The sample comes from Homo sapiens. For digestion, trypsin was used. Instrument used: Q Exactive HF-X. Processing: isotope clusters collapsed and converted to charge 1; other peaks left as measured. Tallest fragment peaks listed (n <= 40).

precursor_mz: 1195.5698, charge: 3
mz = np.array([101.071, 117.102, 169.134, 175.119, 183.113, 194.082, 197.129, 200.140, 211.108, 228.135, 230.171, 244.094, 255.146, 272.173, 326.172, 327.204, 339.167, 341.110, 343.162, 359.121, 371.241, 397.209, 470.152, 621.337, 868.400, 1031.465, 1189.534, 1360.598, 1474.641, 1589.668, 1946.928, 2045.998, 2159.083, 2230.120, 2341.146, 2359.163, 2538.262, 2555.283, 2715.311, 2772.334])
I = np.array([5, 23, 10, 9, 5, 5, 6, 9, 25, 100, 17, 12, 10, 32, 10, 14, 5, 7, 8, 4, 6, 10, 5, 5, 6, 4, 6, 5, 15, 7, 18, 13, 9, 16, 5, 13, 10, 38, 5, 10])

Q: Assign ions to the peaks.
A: 101.071: imm. Q | 169.134: int. PV-CO | 175.119: y1 | 197.129: int. PV | 200.140: a2 | 211.108: b2-NH3 | 228.135: b2 | 230.171: tag ion | 244.094: int. QD | 255.146: y2-NH3 | 272.173: y2 | 326.172: int. PVE | 327.204: b3 | 341.110: int. DNE-H2O | 343.162: int. VQD | 359.121: int. DNE | 371.241: y3 | 397.209: int. PVEA | 621.337: y5 | 868.400: y7 | 1031.465: y8 | 1189.534: y10 | 1360.598: y12 | 1474.641: y13 | 1589.668: y14 | 1946.928: y15 | 2045.998: y16 | 2159.083: y17 | 2230.120: y18 | 2341.146: y19-H2O | 2359.163: y19 | 2538.262: y21-NH3 | 2555.283: y21 | 2715.311: y22 | 2772.334: y23

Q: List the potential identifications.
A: {"VQVQDNEGC[Carbamidomethyl]PVEALVK[TMT6plex]DNGNGTYSC[Carbamidomethyl]SYVPR": 0.99}

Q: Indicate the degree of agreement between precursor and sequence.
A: The m/z should be 1195.5698 in theory, so the error is 0.0 ppm.

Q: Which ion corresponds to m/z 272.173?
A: Ion: y2. m/z: 272.173. Corresponds to the last 2 residues (PR), charge 1+.

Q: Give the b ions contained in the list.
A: b2 and b3.

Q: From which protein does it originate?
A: Filamin-A (FLNA, P21333), residues 709 to 738.